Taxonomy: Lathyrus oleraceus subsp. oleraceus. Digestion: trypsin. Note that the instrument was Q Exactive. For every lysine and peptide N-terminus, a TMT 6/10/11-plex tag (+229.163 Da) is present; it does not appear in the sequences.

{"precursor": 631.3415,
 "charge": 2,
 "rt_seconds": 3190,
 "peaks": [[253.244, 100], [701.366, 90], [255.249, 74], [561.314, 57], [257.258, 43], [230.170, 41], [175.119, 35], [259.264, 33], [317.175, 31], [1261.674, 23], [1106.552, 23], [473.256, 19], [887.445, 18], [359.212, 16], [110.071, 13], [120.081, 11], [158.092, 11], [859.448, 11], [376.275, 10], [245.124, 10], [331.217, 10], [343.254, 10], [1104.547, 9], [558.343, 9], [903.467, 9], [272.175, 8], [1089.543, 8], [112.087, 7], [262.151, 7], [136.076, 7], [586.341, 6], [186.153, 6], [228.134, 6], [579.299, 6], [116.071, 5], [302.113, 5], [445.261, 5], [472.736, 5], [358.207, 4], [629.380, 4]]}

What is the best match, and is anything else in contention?
ENLDWLSR
Match probability: 99%

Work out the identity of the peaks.
112.087 = immonium R-NH3 | 158.092 = y1-NH3+ | 175.119 = y1+ | 230.170 = tag ion | 245.124 = y2-NH3+ | 262.151 = y2+ | 331.217 = a1+ | 358.207 = y3-NH3+ | 359.212 = b1+ | 445.261 = a2+ | 473.256 = b2+ | 558.343 = a3+ | 561.314 = y4+ | 586.341 = b3+ | 701.366 = b4+ | 859.448 = a5+ | 887.445 = b5+ | 903.467 = y7+ | 1261.674 = prec+

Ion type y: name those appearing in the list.
y1, y2, y4 and y7.

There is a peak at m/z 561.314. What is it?
m/z 561.314, ion y4+, the last 4 residues (WLSR), charge 1+.